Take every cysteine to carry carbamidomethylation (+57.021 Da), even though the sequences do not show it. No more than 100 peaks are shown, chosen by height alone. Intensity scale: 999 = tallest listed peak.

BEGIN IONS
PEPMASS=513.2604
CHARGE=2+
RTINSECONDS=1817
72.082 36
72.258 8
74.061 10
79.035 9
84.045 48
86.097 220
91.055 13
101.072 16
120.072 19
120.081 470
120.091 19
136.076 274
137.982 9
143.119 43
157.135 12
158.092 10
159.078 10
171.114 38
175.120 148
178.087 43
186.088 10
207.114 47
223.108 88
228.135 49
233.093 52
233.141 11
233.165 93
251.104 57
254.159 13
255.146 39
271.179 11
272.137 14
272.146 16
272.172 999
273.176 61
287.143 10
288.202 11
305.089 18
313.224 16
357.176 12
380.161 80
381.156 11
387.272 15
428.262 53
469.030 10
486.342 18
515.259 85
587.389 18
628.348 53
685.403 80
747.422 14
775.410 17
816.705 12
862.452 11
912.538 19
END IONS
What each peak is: 175.120 (y1 +R) | 272.172 (y2 +P) | 515.259 (y5 +GAD) | 628.348 (y6 +I) | 775.410 (y7 +F) | 862.452 (y8 +S) | 251.104 (b2 +YS) | 158.092 (y1-NH3) | 255.146 (y2-NH3) | 233.093 (b2-H2O) | 380.161 (b3-H2O) | 223.108 (a2) | 143.119 (internal IG-CO) | 171.114 (internal IG) | 357.176 (internal IGAD) | 86.097 (imm. L/I) | 120.081 (imm. F) | 136.076 (imm. Y) | 273.176 (y2 iso1)
Peptide candidates:
  YSFIGADPR (confidence 99%)
Modifications: none
Elemental formula: C47H68N12O14
Monoisotopic mass: 1024.4978 Da
Precursor error: +8.2 ppm
Explained intensity: 77%
Bond coverage: 6 of 8
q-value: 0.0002
Protein: Anthranilate synthase (SMACR_08688, A0A8S8ZG58)
Protein's organism: Sordaria macrospora
Order not fixed by the main ion series: G5-D7

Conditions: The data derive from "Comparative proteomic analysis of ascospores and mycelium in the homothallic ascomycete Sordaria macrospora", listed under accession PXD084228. The sample was prepared from Sordaria macrospora. Conditions of this sample: genotype: wild type; medium: SWG medium. Digest: trypsin. The spectra come from Q Exactive HF, and fragmentation was by HCD.